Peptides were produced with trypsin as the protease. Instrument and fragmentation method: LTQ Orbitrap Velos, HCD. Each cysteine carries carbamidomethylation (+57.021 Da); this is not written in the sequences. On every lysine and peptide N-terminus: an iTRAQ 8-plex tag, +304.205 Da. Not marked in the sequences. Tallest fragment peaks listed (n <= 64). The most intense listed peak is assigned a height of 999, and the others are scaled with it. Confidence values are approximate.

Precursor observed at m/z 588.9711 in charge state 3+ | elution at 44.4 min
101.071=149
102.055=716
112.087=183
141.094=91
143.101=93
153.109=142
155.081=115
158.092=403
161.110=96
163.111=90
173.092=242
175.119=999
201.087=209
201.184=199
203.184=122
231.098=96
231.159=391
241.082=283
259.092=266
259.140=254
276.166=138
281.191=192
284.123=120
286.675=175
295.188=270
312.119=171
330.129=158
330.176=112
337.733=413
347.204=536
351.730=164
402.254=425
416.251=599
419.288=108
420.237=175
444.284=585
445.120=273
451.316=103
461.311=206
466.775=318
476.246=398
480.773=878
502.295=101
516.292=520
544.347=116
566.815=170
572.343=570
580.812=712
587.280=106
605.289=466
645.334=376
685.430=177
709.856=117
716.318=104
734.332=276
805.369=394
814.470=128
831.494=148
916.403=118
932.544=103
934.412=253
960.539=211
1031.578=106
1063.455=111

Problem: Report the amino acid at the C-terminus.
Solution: Residue: arginine (R).

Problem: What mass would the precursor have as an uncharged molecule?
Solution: Mass (neutral) 1763.891 Da, computed as (m/z − 1.00728) × 3.

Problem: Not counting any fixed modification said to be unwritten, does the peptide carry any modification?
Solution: The answer is no.

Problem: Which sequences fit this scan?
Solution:
1) RQLEEAEEEATR [confident]

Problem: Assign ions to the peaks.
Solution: immonium Q at 101.071 | immonium E at 102.055 | immonium R-NH3 at 112.087 | internal-AT-H2O at 155.081 | y1-NH3 at 158.092 | internal-AT at 173.092 | y1 at 175.119 | internal-EA at 201.087 | internal-EE-CO at 231.098 | b1^2 at 231.159 | internal-EE-H2O at 241.082 | internal-EE at 259.092 | y2-NH3 at 259.140 | y2 at 276.166 | b2-NH3^2 at 286.675 | b2^2 at 295.188 | internal-EEA-H2O at 312.119 | internal-EEA at 330.129 | y3-NH3 at 330.176 | y3 at 347.204 | b3^2 at 351.730 | b4^2 at 416.251 | b1 at 461.311 | y4 at 476.246 | b5^2 at 480.773 | b6^2 at 516.292 | b2-NH3 at 572.343 | b7^2 at 580.812 | y5-H2O at 587.280 | y5 at 605.289 | b8^2 at 645.334 | b3-NH3 at 685.430 | b9^2 at 709.856 | y6-H2O at 716.318 | y6 at 734.332 | y7 at 805.369 | b4-NH3 at 814.470 | b4 at 831.494 | y8-H2O at 916.403 | a5 at 932.544 | y8 at 934.412 | b5 at 960.539 | b6 at 1031.578 | y9 at 1063.455

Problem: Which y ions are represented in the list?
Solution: y1, y2, y3, y4, y5, y6, y7, y8 and y9.

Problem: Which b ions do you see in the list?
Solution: b1, b2, b3, b4, b5, b6, b7, b8 and b9.

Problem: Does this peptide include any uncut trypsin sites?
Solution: After R1; 1 in total.